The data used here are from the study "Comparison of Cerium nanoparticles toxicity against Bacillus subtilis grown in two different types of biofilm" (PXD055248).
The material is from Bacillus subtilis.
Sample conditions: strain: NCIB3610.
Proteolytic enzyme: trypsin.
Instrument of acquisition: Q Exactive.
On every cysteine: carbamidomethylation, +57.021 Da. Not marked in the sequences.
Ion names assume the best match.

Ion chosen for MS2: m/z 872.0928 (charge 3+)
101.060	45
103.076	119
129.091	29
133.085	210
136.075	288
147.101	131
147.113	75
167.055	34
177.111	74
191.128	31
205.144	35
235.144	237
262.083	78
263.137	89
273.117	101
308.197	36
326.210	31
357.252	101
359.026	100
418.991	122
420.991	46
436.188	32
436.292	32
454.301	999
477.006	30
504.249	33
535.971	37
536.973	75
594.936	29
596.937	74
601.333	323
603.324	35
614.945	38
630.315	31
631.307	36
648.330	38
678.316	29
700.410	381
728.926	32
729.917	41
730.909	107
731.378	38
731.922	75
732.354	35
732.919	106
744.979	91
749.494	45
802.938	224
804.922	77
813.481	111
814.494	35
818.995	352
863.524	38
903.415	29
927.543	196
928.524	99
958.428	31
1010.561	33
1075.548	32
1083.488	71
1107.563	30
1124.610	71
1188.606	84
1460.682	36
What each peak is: 147.113 [y1], 357.252 [y3], 454.301 [y4], 601.333 [y5], 700.410 [y6], 813.481 [y7], 927.543 [y8], 1188.606 [y10], 263.137 [b2], 648.330 [b6], 436.292 [y4-H2O], 749.494 [y7-CH4SO], 1010.561 [y9-CH4SO], 1124.610 [y10-CH4SO], 630.315 [b6-H2O], 631.307 [b6-NH3], 731.378 [b7-H2O], 732.354 [b7-NH3], 903.415 [b9-NH3], 235.144 [a2], 262.083 [NM[+15.9949] internal], 273.117 [GTN internal], 308.197 [PPI internal], 136.075 [immonium Y]
Top candidate: VYGTNLTGNYANSANM[+15.9949]NLVM[+15.9949]PPIK - very likely, 90%
Modifications: oxidation on M16 and oxidation on M20; Mass error: -0.1 ppm; Matched intensity: 55%; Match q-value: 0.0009; From protein: Bacillopeptidase F (bpr, P16397); Residues whose order the peaks leave open: V1-Y2, G3-L6, T7-A14, N15-M16, P22-I23